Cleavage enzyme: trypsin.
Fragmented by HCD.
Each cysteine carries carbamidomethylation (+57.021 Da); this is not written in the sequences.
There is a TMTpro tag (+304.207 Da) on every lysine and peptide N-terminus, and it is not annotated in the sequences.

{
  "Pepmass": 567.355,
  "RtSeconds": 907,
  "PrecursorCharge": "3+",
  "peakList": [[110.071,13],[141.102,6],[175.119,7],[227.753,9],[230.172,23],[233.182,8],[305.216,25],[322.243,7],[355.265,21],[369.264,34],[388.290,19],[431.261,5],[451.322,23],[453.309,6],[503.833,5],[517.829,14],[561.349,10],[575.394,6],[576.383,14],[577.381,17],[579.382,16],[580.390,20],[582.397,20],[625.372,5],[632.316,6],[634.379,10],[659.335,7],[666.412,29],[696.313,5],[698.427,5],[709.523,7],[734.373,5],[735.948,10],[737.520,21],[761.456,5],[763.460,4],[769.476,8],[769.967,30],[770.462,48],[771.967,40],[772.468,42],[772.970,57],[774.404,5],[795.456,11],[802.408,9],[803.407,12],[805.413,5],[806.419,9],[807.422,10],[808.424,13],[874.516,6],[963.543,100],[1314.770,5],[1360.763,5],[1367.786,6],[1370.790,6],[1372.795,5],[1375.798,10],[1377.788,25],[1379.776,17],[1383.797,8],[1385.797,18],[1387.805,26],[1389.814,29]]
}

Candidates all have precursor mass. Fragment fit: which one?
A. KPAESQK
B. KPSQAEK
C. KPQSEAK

Chosen: A (KPAESQK).

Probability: 90%
Close rivals: KPATDGAK	10%
Peak labels (best match): tag ion at 305.216 | b1++ at 369.264 | y1+ at 451.322 | b3++ at 453.309 | b4++ at 517.829 | b5++ at 561.349 | y2+ at 579.382 | b6++ at 625.372 | y3+ at 666.412 | a1+ at 709.523 | b1+ at 737.520 | y4+ at 795.456 | y6+ at 963.543